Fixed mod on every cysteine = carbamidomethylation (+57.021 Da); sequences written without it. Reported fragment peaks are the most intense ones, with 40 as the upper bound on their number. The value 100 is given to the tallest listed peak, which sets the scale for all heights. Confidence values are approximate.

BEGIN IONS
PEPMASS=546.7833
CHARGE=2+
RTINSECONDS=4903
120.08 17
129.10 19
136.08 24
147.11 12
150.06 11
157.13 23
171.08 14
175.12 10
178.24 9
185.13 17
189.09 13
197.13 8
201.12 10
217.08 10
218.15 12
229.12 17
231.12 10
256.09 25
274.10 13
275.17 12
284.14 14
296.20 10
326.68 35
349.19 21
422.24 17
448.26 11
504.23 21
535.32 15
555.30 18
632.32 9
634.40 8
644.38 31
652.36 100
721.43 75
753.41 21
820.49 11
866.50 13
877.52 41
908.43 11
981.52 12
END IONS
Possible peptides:
* LAFEKPWAM (prob. 75%)
Annotated peaks: a2 (157.13), y4 (504.23), b2 (185.13), imm F (120.08), y7 (908.43), y1 (150.06), y5 (632.32)

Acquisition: Origin (species): Moorella thermoacetica ATCC 39073. Recorded for this sample: strain: ATCC 39073. Protease for the digest: trypsin. Instrument: Orbitrap Fusion Lumos, HCD.